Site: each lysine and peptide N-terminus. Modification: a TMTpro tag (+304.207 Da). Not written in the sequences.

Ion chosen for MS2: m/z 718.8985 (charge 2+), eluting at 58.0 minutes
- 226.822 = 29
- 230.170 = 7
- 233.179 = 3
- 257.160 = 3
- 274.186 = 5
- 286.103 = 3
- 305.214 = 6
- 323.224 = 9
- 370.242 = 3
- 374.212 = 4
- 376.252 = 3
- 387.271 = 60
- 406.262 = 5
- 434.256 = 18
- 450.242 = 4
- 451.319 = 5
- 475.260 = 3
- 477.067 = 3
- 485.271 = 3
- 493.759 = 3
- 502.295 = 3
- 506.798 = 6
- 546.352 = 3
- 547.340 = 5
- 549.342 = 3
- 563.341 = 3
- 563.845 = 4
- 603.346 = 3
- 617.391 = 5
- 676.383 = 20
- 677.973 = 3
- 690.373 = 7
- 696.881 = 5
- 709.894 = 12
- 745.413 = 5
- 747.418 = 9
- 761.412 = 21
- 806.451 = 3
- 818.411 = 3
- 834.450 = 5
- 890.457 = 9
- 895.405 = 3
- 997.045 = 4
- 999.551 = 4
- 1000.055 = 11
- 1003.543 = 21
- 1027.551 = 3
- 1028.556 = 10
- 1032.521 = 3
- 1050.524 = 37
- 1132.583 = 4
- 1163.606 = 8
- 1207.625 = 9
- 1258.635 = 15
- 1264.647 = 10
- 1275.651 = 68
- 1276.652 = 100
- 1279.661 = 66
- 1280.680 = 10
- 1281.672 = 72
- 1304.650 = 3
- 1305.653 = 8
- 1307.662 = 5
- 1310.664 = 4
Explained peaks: 387.27 y3+ | 1050.52 b7+ | 761.41 y7+ | 1003.54 y9+ | 676.38 b3+ | 434.26 b1+ | 709.89 parent-H2O++ | 747.42 b4+ | 890.46 y8+ | 1163.61 b8+ | 690.37 y6+ | 305.21 cleaved tag | 547.34 b2+ | 406.26 a1+ | 834.45 b5+ | 274.19 y2+ | 603.35 y5+ | 485.27 y4-NH3+ | 806.45 a5+ | 257.16 y2-NH3+ | 493.76 y9-NH3++ | 370.24 y3-NH3+ | 1032.52 b7-H2O+ | 502.30 y4+
Peptide matches:
1. ELEASTDLVR [99%]
Modifications: only the fixed ones
Calculated monoisotopic mass: 1435.7843 Da
Precursor mass error: -1.3 ppm
Organism: Bdellovibrio bacteriovorus
Neutral mass: 1435.782 Da

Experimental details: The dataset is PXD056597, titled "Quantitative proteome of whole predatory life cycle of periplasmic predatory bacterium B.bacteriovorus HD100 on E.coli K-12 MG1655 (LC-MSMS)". Organism(s): Bdellovibrio bacteriovorus HD100. Sample conditions: strain: HD100 and K-12 MG1655; material: cell pellet; genotype: wild type; medium: Ca/HEPES buffer. Digestion protease: trypsin. Measurements were performed with Orbitrap Fusion Lumos as the instrument.